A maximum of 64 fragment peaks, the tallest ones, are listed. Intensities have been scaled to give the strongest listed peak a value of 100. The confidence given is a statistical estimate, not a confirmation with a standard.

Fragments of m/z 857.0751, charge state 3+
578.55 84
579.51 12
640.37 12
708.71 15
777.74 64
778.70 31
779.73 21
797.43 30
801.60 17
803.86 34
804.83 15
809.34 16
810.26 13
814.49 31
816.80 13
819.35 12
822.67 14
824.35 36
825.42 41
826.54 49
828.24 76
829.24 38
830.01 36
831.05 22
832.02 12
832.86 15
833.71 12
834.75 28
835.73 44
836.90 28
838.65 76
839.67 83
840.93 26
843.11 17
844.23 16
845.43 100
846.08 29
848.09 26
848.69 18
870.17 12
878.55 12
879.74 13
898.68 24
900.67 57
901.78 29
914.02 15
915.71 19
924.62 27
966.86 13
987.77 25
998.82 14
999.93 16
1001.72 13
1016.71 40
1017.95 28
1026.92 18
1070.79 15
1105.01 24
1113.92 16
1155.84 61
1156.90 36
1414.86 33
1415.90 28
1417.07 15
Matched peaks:
ion	m/z
y8	803.86
y9	900.67
y10	987.77
y12	1155.84
y12++	578.55
y16++	777.74
y17++	828.24
y18++	878.55
y19++	914.02
y21++	1026.92
b9	814.49
b10	915.71
b11	1016.71
b15	1414.86
b18++	835.73
b22++	998.82
b10-NH3	898.68
b18-H2O++	826.54
y23++ or b12	1113.92
y8 13C	804.83
y9 13C	901.78
y12 13C	1156.90
b15 13C	1415.90
Sequence: NTGASSPQATTPEATPASPGATNQQGK
ID confidence: very likely, 90%
Formula: C104H169N33O43
Precursor mass error: -0.7 ppm
Matched intensity: 44%
Bonds covered: 10 of 26
Protein: Uncharacterized protein (SELMODRAFT_442807, D8RWB4)
Protein positions: 501-527
Protein's organism: Selaginella moellendorffii
Observed mass: 2568.203 Da

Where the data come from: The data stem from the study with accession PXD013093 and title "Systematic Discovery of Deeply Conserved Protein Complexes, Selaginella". Sample source (organism): Selaginella moellendorffii. Recorded for this sample: run type: fraction series; material: green tissue; extract: native protein extract, size exclusion chromatography; fraction: SEC fraction 20. Digestion protease: trypsin. MS used: Orbitrap Fusion Lumos. Fragment masses are of low resolution, good to about 0.5 m/z.